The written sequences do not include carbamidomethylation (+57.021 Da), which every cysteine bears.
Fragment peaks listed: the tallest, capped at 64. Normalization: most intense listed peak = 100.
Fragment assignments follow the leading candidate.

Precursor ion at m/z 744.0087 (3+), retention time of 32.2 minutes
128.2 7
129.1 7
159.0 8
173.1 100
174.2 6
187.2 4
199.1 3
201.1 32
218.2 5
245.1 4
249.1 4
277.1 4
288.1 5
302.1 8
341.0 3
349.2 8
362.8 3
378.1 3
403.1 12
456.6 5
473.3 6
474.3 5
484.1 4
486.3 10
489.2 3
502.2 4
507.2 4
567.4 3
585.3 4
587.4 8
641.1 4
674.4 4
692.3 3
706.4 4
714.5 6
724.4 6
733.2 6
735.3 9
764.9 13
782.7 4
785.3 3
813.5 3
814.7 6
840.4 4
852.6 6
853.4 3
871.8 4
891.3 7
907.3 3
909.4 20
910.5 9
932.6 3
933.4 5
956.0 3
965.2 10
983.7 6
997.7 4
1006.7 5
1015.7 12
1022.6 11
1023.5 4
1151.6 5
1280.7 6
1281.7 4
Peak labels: 218.2: y2 | 349.2: y3 | 486.3: y4 | 587.4: y5 | 724.4: y6 | 362.8: y6^2 | 909.4: y9 | 1022.6: y10 | 1151.6: y11 | 1280.7: y12 | 714.5: y13^2 | 764.9: y14^2 | 965.2: y18^2 | 1015.7: y19^2 | 201.1: b2 | 302.1: b3 | 706.4: y6-H2O | 585.3: b6-H2O | 785.3: b8-H2O | 173.1: a2 | 674.4: a7 | 910.5: y9 M+1 | 1023.5: y10 M+1 | 1281.7: y12 M+1
Best hit: TVTGEDVTM[+15.9949]EELGGAHTHMAK
P(correct): 99%
Calculated mass: 2229.0042 Da; Precursor mass error: +0.0 ppm; Intensity explained: 60%; Cleavages seen: 13 of 20; Species: Mycolicibacterium smegmatis; Measured neutral mass: 2229.004 Da

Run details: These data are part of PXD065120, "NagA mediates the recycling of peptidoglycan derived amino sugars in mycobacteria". This sample is of Mycolicibacterium smegmatis origin. Whole-cell proteomics of Mycobacterium smegmatis wild type and a nagA deletion mutant grown in 7H9 medium to mid-exponential phase. The study asks how loss of the GlcNAc-6-P deacetylase NagA changes cell wall related protein abundance. Experimental condition: material: whole cells; medium: Middlebrook 7H9; time: mid-exponential phase (OD600 0.8); genotype: nagA deletion mutant. The proteins had been digested by trypsin. Note that the instrument was Orbitrap Fusion. Expect fragment mass errors of up to 0.5 m/z.